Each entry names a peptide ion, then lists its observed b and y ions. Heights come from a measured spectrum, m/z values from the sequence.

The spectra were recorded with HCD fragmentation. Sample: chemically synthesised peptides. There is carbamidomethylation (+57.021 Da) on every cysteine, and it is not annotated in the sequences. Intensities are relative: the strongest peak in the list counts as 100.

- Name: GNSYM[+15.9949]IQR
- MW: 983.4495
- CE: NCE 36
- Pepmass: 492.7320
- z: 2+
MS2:
172.072/68 b2
175.119/72 y1
259.104/17 b3
282.152/3 y4++
303.178/59 y2
363.684/6 y5++
416.262/100 y3
422.167/1 b4
563.297/83 y4
726.360/27 y5
813.392/27 y6

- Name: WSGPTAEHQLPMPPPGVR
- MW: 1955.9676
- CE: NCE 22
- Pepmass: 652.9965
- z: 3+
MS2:
175.119/3 y1
263.161/3 y5++
274.119/29 b2
311.687/79 y6++
331.140/4 b3
425.734/58 y8++
428.262/3 y4
482.276/6 y9++
497.723/14 b9++
525.314/18 y5
554.265/37 b10++
602.791/14 b11++
614.835/4 y11++
622.367/100 y6
668.311/34 b12++
679.356/4 y12++
714.874/4 y13++
716.838/3 b13++
753.408/8 y7
765.398/3 y14++
813.925/23 y15++
842.435/95 y16++
850.460/89 y8
885.951/50 y17++
963.544/6 y9
994.438/6 b9
1107.522/28 b10
1335.615/12 b12

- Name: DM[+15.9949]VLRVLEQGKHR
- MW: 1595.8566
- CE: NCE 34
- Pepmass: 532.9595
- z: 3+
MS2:
156.593/6 y2++
175.119/78 y1
220.640/3 y3++
249.151/11 y4++
263.070/56 b2
312.178/29 y2
313.180/17 y5++
316.165/21 b5++
362.138/8 b3
365.699/10 b6++
377.701/5 y6++
422.241/2 b7++
434.243/4 y7++
440.273/11 y3
483.778/3 y8++
486.763/3 b8++
497.294/48 y4
561.828/21 y9++
618.370/70 y10++
625.353/29 y5
631.323/12 b5
643.350/2 b11++
667.904/100 y11++
711.880/2 b12++
730.392/12 b6
741.422/2 y12++
754.395/20 y6
843.476/5 b7
867.480/4 y7
966.548/2 y8
972.518/7 b8

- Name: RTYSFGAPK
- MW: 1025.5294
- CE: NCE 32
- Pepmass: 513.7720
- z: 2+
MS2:
147.113/24 y1
244.166/100 y2
315.203/4 y3
328.164/2 b5++
356.674/4 b6++
372.224/4 y4
421.219/1 b3
440.719/2 b8++
508.251/6 b4
519.293/1 y5
606.325/2 y6
655.320/4 b5
712.341/32 b6
769.388/1 y7
783.378/96 b7
870.436/3 y8
880.431/2 b8

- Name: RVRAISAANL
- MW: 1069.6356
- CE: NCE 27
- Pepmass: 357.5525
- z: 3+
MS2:
132.102/11 y1
206.643/1 b3++
242.161/1 b4++
246.145/1 y2
298.703/1 b5++
342.219/9 b6++
377.738/85 b7++
413.256/63 b8++
470.278/100 b9++
754.468/1 b7
825.505/2 b8

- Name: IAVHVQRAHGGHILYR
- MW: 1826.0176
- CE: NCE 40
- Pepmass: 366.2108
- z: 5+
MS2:
175.119/93 y1
185.128/4 b2
338.182/45 y2
351.208/17 y5++
408.230/37 y7++
451.266/100 y3
469.597/5 y12+++
476.759/47 y8++
515.283/3 y13+++
564.350/52 y4
654.358/17 y11++
701.409/9 y5
703.892/19 y12++
758.431/8 y6
815.452/39 y7
952.511/7 y8
1023.548/6 y9

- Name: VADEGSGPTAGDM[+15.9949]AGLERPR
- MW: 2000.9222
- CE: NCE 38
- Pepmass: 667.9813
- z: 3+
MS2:
171.113/100 b2
175.119/20 y1
214.640/7 y3++
272.172/53 y2
286.140/74 b3
364.214/6 y6++
399.733/6 y7++
415.182/2 b4
428.273/33 y3
473.250/55 y8++
530.764/7 y9++
557.315/9 y4
559.275/23 y10++
594.793/23 y11++
645.317/14 y12++
670.399/2 y5
693.843/39 y13++
722.354/41 y14++
727.421/15 y6
765.870/23 y15++
794.381/40 y16++
798.458/15 y7
858.902/14 y17++
916.416/24 y18++
945.493/10 y8
951.934/12 y19++
1117.542/3 y10